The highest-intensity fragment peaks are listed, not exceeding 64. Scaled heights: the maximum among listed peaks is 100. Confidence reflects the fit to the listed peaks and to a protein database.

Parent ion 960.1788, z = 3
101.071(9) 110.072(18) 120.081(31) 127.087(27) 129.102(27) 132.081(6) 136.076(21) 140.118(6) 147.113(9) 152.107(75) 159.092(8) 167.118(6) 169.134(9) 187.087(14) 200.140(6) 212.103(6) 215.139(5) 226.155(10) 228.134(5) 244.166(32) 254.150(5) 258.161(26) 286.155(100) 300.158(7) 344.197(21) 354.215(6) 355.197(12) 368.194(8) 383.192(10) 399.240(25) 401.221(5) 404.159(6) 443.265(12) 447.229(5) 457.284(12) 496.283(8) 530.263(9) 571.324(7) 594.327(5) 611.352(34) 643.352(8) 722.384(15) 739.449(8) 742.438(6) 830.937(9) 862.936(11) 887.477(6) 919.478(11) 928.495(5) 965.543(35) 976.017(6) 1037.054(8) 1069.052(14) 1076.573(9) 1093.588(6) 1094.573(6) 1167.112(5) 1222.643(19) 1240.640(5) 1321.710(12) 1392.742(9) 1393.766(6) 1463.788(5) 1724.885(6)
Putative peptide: VWIFK(+68.03)GEILGGM(+15.99)AAVEQPEKPAAQPK 99%
Chemical formula: C133H208N32O37S
Bonds covered: 17 of 25
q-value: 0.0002
Species: Escherichia coli
Stretches of unproven order: V1-W2, G6-E7, G10-M12, E16-Q17, P18-E19, P21-A22, A23-Q24
Matched peaks: {"147.113": "y1+", "244.166": "y2+", "443.265": "y4+", "611.352": "y6+", "739.449": "y7+", "965.543": "y9+", "1222.643": "y11+", "1321.710": "y12+", "1392.742": "y13+", "1463.788": "y14+", "862.936": "y17++", "919.478": "y18++", "976.017": "y19++", "1069.052": "y21++", "1167.112": "y22++", "1240.640": "y23++", "286.155": "b2+", "399.240": "b3+", "928.495": "b7+", "129.102": "y1-H2O+", "226.155": "y2-H2O+", "354.215": "y3-H2O+", "355.197": "y3-NH3+", "594.327": "y6-NH3+", "1076.573": "y10-NH3+", "830.937": "y17-CH4SO++", "887.477": "y18-CH4SO++", "1037.054": "y21-CH4SO++", "258.161": "a2+", "228.134": "LGG internal", "254.150": "K(+68.03)G internal", "300.158": "GEI internal", "344.197": "FK(+68.03) internal", "368.194": "PAAQ internal", "383.192": "K(+68.03)GE internal", "401.221": "FK(+68.03)G internal", "457.284": "IFK(+68.03) internal", "530.263": "FK(+68.03)GE internal", "101.071": "imm. Q", "120.081": "imm. F", "159.092": "imm. W"}

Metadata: The sample analysed here came from Escherichia coli. Sample details: material: whole-cell protein; genotype: wild type; extract: crotonyl-lysine peptide enrichment. Digestion of the proteins employed trypsin. Fragmentation was carried out by HCD, with Q Exactive as the instrument.